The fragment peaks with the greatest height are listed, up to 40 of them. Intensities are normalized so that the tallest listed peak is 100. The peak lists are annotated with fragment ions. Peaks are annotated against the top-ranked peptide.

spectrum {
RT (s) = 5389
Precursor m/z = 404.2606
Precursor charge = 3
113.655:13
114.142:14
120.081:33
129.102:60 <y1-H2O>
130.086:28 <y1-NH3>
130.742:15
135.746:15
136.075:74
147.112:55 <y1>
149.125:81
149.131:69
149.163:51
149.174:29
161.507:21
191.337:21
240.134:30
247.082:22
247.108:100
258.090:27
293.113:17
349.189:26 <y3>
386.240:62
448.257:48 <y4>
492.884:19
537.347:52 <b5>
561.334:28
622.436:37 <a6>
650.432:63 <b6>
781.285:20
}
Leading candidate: LRPLGLLVAMK
Reliability: 99%
Other possibilities: -
Chemical formula: C56H103N15O12S; Monoisotopic mass: 1209.7631 Da; Share of listed intensity explained: 33%; Backbone bonds with an ion: 5 of 10; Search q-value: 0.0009; From protein: CD320 antigen (CD320, Q9NPF0); Order not fixed by the main ion series: L1-G5, A9-M10

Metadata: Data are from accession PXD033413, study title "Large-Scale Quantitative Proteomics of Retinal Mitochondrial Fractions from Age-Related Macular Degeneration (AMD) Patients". Species of origin: Homo sapiens. Sample details: material: retinal pigment epithelium, organelle-enriched fraction; clinical group: no AMD (Minnesota Grading System stage 1). The proteins were cleaved with trypsin. Recorded on Orbitrap Fusion Lumos.